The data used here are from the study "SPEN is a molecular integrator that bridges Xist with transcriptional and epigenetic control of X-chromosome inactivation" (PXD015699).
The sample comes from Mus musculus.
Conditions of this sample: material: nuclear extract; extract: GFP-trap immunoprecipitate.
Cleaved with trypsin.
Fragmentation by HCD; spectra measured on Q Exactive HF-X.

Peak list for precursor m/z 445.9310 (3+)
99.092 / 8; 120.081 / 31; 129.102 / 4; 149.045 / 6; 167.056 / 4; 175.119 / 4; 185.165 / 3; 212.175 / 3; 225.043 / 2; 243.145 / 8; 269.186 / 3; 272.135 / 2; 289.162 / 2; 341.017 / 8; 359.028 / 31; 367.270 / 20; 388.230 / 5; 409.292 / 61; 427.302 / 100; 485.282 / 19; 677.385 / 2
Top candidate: KVLFYISPVNR
Certainty: very likely, 90%
Could also be: none
Modifications: none | Elemental formula: C64H102N16O15 | Monoisotopic mass: 1334.7711 Da | Precursor error: +0.1 ppm | Matched intensity: 22% | Cleavages seen: 4 of 10 | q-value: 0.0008 | From protein: Late secretory pathway protein AVL9 homolog (Avl9, Q80U56) | Observed mass: 1334.771 Da | Stretches of unproven order: K1-S7
Marked peaks:
99.092 / 8 "?"; 120.081 / 31 "Imm-F"; 129.102 / 4 "?"; 149.045 / 6 "?"; 167.056 / 4 "?"; 175.119 / 4 "y1"; 185.165 / 3 "?"; 212.175 / 3 "?"; 225.043 / 2 "?"; 243.145 / 8 "y4++"; 269.186 / 3 "?"; 272.135 / 2 "y2-NH3"; 289.162 / 2 "y2"; 341.017 / 8 "?"; 359.028 / 31 "?"; 367.270 / 20 "?"; 388.230 / 5 "y3"; 409.292 / 61 "?"; 427.302 / 100 "?"; 485.282 / 19 "y4"; 677.385 / 2 "?"